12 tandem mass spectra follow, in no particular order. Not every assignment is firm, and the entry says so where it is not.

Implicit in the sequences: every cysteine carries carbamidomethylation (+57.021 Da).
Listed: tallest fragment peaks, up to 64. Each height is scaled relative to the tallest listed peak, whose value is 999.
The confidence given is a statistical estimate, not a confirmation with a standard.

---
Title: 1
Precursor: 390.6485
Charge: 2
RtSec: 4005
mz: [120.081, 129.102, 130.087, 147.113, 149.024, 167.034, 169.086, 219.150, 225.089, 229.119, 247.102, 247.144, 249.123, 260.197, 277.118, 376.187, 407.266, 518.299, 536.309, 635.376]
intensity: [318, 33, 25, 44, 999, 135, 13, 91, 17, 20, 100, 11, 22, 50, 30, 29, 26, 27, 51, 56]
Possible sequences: no confident match

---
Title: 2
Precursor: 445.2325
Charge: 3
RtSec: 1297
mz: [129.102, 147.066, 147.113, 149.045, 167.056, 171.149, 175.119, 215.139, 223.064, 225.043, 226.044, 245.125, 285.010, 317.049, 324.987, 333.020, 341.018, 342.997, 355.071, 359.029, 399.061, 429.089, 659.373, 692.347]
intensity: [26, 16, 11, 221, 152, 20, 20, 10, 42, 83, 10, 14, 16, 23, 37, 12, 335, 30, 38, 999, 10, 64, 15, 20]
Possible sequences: none found

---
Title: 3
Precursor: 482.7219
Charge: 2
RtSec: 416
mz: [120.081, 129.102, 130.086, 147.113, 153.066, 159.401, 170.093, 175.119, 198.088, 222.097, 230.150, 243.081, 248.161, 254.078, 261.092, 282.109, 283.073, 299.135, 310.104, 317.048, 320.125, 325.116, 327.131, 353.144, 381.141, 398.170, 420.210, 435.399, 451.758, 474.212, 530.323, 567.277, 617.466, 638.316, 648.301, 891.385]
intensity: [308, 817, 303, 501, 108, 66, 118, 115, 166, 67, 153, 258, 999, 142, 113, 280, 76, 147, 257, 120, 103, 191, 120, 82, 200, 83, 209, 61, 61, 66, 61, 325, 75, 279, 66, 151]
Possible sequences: none found

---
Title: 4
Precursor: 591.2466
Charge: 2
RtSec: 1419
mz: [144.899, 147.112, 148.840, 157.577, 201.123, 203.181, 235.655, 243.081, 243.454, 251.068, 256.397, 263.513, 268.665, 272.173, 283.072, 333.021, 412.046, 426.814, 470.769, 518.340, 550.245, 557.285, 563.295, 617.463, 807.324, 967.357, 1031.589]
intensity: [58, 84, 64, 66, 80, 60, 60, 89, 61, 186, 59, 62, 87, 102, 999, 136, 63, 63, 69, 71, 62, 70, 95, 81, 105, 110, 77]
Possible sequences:
* LTCPCCNTR, 0.80
* other, 0.20
Ions assigned:
550.245  y4
807.324  y6
967.357  y7

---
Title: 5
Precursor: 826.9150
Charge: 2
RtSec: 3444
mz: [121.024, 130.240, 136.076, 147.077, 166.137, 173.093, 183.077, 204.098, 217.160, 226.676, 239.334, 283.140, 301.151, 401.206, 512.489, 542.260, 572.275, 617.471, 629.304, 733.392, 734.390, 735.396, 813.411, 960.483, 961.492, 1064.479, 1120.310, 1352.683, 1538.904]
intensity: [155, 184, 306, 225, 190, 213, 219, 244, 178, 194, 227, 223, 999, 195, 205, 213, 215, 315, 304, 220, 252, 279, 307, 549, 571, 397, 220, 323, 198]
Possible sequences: unassigned

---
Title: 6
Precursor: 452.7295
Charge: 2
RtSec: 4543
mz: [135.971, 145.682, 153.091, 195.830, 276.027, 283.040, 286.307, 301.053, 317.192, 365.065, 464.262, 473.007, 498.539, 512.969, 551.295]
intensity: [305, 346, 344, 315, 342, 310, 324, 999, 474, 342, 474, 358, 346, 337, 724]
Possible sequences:
* (pyro)-QELSFAAR, 0.85
* other, 0.15
Species: Homo sapiens
Ions assigned:
317.192  y3
464.262  y4
551.295  y5

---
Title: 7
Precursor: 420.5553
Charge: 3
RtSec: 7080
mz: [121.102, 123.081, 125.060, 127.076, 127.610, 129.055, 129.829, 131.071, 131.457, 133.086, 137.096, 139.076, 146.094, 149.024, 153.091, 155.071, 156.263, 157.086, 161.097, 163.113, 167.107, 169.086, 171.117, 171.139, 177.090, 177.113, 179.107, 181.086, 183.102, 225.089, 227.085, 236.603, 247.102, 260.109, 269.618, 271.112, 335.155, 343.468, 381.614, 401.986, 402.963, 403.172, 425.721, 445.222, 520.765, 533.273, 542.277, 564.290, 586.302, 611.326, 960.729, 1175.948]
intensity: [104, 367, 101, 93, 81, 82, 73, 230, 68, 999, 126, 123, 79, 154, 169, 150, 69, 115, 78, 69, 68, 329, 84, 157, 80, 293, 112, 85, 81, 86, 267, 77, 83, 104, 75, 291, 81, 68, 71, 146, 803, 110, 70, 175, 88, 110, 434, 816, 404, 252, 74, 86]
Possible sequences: no reliable match

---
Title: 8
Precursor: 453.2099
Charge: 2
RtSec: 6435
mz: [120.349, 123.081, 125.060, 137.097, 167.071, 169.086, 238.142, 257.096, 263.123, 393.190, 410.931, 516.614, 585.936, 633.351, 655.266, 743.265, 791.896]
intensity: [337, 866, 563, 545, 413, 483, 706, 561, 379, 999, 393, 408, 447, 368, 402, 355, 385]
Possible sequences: not identified

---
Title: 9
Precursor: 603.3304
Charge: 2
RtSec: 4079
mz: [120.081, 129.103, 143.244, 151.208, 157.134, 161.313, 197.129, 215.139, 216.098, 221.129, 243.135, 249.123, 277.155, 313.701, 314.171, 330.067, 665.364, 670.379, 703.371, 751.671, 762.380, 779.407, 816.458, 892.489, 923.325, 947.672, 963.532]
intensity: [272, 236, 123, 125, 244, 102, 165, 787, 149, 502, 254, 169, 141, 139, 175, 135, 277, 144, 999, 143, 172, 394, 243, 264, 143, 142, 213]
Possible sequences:
* ELALNTAQFAK, 0.90
Species: Homo sapiens
Ions assigned:
120.081  imm. F
129.103  y1-H2O
215.139  a2
216.098  NT internal
243.135  b2
314.171  b3
665.364  y6
762.380  y7-NH3
779.407  y7
892.489  y8
963.532  y9

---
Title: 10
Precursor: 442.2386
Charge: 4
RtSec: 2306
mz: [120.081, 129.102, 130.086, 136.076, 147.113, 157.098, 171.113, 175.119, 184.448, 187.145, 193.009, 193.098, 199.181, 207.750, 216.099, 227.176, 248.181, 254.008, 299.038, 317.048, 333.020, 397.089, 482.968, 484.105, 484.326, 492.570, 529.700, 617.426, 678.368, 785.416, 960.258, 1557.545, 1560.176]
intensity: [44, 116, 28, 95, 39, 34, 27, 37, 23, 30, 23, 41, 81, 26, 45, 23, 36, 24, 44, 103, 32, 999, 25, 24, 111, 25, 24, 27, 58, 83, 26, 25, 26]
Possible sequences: no peptide assigned

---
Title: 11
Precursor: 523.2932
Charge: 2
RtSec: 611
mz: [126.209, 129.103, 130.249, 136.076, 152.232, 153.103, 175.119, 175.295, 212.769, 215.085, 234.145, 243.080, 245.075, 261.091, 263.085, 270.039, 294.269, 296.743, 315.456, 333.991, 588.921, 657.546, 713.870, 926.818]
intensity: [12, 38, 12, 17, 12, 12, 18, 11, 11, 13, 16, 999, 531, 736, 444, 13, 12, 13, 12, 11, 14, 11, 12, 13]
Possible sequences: not identified

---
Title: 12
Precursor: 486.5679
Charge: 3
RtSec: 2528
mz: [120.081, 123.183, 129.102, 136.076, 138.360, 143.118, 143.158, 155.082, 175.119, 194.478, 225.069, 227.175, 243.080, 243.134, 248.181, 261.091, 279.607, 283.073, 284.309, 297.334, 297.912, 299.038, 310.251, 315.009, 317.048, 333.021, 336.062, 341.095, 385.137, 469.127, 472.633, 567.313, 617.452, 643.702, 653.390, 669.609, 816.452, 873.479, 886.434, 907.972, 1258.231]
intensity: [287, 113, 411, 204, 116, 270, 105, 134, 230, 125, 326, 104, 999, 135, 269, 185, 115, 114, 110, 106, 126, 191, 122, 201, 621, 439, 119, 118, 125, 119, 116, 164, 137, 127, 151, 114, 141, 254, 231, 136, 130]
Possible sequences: no reliable match

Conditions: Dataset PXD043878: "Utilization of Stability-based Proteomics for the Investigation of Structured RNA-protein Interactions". The sample analysed here came from Homo sapiens. Recorded for this sample: strain: LNCaP; material: nuclear lysate. Protease used: trypsin. Tandem mass spectra were obtained on Orbitrap Exploris 480 by means of HCD fragmentation.